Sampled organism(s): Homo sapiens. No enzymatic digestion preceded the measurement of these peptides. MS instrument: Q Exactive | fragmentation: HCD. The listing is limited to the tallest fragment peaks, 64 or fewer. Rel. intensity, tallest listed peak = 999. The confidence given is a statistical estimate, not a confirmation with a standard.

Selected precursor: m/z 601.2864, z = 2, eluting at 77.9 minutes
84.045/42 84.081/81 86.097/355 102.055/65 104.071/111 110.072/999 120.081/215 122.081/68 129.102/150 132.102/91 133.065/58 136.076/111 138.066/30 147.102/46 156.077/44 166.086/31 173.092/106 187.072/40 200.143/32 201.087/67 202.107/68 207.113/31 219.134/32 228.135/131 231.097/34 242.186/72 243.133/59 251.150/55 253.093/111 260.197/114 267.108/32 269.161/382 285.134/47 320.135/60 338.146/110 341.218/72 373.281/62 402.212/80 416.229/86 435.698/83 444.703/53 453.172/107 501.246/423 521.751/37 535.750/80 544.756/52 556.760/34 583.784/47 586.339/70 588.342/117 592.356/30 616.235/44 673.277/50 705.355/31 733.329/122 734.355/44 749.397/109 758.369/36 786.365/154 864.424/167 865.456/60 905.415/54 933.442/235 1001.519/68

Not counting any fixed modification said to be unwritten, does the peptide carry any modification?
No reportable modification.

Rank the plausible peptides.
AEHDYGLFHL, probability 0.99

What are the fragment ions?
- 132.10: y1
- 269.16: y2
- 416.23: y3
- 586.34: y5
- 749.40: y6
- 864.42: y7
- 501.25: y8++
- 201.09: b2
- 338.15: b3
- 453.17: b4
- 616.24: b5
- 251.15: y2-H2O
- 556.76: y9-H2O++
- 320.14: b3-H2O
- 173.09: a2
- 253.09: internal HD
- 267.11: internal EH
- 285.13: internal FH
- 84.05: Imm-E-H2O
- 86.10: Imm-L/I
- 102.06: Imm-E
- 110.07: Imm-H
- 120.08: Imm-F
- 136.08: Imm-Y

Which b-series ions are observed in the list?
b2, b3, b4 and b5.

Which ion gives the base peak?
That peak, m/z 110.072, is Imm-H: the immonium ion of histidine.